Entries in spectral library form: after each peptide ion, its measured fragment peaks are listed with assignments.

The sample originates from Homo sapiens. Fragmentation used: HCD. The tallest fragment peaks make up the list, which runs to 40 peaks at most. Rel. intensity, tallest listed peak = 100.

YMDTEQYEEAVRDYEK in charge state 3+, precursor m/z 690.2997
119.050 6
129.103 5 y1-H2O
130.087 5 y1-NH3
136.076 48 imm Y
147.113 8 y1
164.071 5
174.092 14
199.072 7 int(DT-H2O)
217.083 5 int(DT)
219.113 100
240.098 5 int(EQ-H2O)
247.108 4
258.110 4 int(EQ)
258.145 5 y2-H2O
267.117 39 a2
276.156 4 y2
295.113 6 b2
328.115 8
410.138 4 b3
439.219 9 y3
651.304 5 y10 2+
706.331 6 y11-H2O 2+
706.824 8 y11-NH3 2+
710.348 10 y5
770.850 4 y12-H2O 2+
771.354 4 y12-NH3 2+
779.857 4 y12 2+
809.418 6 y6
830.384 7 y13 2+
863.392 4
879.389 5 y14-NH3 2+
880.457 10 y7
887.897 18 y14 2+
953.415 4 y15 2+
953.917 7 y15 2+ 13C
991.482 5 y8-H2O
992.453 4
1009.498 10 y8
1138.537 11 y9
1301.605 12 y10
Conf.: 99%

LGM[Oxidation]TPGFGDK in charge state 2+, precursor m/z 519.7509
120.080 9 imm F
129.102 25 y1-H2O
130.086 10 y1-NH3
136.075 4
143.118 6 a2
147.113 15 y1
152.056 7
171.113 14 b2
175.119 10
204.134 5
205.064 8 int(GM[Oxidation])
221.095 4 int(M[Oxidation]T-CO)
221.128 12
226.118 5
249.090 5 int(M[Oxidation]T)
254.149 5 b3-CH4SO
262.139 5 y2
291.166 8
306.111 6 int(GM[Oxidation]T)
310.655 7 y6 2+
318.147 11 b3
319.161 17 y3
352.173 10 y7-H2O 2+
422.202 5
425.691 5 y8-H2O 2+
466.228 15 y4
474.197 26 int(PGFGD)
492.208 9
523.250 19 y5
602.292 11 y6-H2O
620.303 100 y6
641.372 5
677.322 5
703.339 10 y7-H2O
721.350 27 y7
731.334 5
804.387 5 y8-CH4SO
861.408 23 y9-CH4SO
907.396 4 y9-H2O
925.406 19 y9
Conf.: 99%

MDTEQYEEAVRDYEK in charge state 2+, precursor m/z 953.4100
129.103 34 y1-H2O
130.087 32 y1-NH3
136.076 25 imm Y
147.113 43 y1
231.097 30 int(TE)
247.074 53 b2
258.145 27 y2-H2O
317.218 22
330.111 37 b3-H2O
348.123 37 b3
359.158 25 int(TEQ)
375.080 22
439.219 45 y3
446.114 27
459.155 27 b4-H2O
554.249 22 y4
582.257 23
690.187 88
691.277 29
708.200 35
709.302 22
710.349 62 y5
809.422 31 y6
830.379 48 y13 2+
845.398 23
863.393 27
880.455 69 y7
881.442 22
935.362 83
991.474 26
992.449 30
1009.496 71 y8
1010.477 39
1120.523 28 y9-H2O
1138.540 84 y9
1173.506 23
1283.566 22
1301.600 100 y10
1412.644 22 y11-NH3
1467.604 24 b12
Conf.: 99%

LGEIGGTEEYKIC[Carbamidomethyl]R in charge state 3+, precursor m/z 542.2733
120.081 21
129.102 30
136.076 40 imm Y
141.066 11 int(GT-H2O)
143.118 21 a2
159.076 15 int(GT)
159.092 13
171.113 70 b2
175.119 35 y1
187.071 33 int(GE)
197.128 27
198.087 13 int(GGT-H2O)
201.123 13
215.139 31
216.098 13 int(GGT)
272.160 14 a3
283.144 18
300.155 65 b3
327.130 18
335.149 36 y2
425.715 12 y6-H2O 2+
448.233 53 y3
456.172 11
457.251 13
490.236 13 y7-H2O 2+
499.242 13 y7 2+
549.766 18 y8 2+
576.328 54 y4
578.276 27 y9 2+
597.782 26 y10-H2O 2+
606.787 100 y10 2+
663.329 28 y11 2+
708.378 14
739.392 67 y5
774.399 14
868.434 51 y6
997.477 31 y7
1098.525 10 y8
1155.545 15 y9
1212.567 50 y10
Conf.: 99%